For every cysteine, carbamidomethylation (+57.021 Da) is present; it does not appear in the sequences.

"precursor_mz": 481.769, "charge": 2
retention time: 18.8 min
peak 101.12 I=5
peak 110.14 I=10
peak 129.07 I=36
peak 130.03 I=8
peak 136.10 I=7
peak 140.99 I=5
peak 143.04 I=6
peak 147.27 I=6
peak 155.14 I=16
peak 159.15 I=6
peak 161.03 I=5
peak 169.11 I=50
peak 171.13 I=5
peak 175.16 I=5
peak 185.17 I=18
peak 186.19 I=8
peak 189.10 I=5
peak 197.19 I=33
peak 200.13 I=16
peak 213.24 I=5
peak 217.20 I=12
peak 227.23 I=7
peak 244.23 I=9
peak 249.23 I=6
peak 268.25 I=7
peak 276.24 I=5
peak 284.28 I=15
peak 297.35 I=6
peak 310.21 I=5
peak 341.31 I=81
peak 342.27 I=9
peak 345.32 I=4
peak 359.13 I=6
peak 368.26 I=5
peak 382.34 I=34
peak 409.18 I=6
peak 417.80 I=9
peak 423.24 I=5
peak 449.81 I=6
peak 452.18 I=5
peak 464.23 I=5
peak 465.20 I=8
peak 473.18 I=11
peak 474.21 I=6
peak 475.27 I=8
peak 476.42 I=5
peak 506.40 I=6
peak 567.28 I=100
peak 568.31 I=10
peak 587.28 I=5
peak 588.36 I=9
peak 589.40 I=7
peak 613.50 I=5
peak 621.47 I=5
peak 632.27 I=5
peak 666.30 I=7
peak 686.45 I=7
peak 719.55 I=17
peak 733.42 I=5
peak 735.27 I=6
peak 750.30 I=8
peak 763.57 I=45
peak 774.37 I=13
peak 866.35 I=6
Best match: AGAPVPEPPK
ID confidence: 99%
Mods: none; Chemical formula: C44H71N11O13; Theoretical neutral mass: 961.5233 Da; Share of listed intensity explained: 51%; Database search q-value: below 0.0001; Protein match: Band 4.1-like protein 3 (EPB41L3, Q9Y2J2); Position in protein: 29-38; Order taken from the database: A1-G2, P6-E7
Matched peaks: y1 at 147.27, y2 at 244.23, y3 at 341.31, y5 at 567.28, y5²⁺ at 284.28, y6 at 666.30, y7 at 763.57, y7²⁺ at 382.34, y8²⁺ at 417.80, b2 at 129.07, b3 at 200.13, b4 at 297.35, b8 at 719.55, y2-NH3 at 227.23, b6-H2O at 475.27, a2 at 101.12, y5+i at 568.31

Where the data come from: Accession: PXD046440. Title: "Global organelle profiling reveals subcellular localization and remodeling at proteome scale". Organisms in this study: Homo sapiens and Human coronavirus OC43. Experimental condition: strain: HEK293; material: cells. Digest: trypsin. MS2 spectra: HCD, acquired on Orbitrap Fusion Lumos. Fragment tolerance: 0.5 m/z.